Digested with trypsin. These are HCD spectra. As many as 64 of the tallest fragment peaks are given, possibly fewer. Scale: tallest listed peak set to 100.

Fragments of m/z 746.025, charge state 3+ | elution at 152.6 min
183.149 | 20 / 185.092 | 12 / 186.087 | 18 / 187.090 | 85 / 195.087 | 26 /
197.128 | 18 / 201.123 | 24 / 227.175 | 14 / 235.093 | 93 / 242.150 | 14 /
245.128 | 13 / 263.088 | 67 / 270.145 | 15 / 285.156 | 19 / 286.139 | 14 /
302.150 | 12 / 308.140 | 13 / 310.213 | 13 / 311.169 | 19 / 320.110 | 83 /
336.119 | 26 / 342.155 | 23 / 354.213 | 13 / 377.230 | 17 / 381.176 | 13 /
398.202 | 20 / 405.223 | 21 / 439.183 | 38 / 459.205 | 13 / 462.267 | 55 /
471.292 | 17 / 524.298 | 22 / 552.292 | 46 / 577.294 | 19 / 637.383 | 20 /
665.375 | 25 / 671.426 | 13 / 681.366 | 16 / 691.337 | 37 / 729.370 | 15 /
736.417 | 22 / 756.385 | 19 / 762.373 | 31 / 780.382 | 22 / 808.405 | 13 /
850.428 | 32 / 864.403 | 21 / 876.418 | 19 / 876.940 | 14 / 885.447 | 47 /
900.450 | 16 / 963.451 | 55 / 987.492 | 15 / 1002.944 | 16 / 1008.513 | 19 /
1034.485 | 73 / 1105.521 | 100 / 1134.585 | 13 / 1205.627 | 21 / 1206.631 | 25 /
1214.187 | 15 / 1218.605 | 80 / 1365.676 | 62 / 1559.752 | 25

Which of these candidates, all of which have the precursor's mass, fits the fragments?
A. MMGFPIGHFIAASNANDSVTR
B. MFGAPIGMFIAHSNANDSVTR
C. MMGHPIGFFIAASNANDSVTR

Result: A, MMGFPIGHFIAASNANDSVTR. Matches (b and y ions) = 16 for A, 6 for B and 13 for C.

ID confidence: secure, 99%
Fragment assignments:
ion	m/z
internal NA	186.087
internal GH	195.087
internal VT	201.123
a2	235.093
internal FP	245.128
b2	263.088
internal GFP	302.150
b3	320.110
internal GHF	342.155
internal PIGH	405.223
y4	462.267
internal PIGHF	552.292
y5	577.294
internal PIGHFI	665.375
y6	691.337
y7	762.373
y15++	780.382
y8	876.418
y17-NH3++	876.940
y17++	885.447
y9	963.451
y19++	987.492
y10	1034.485
y11	1105.521
y12	1218.605
y13	1365.676
y15	1559.752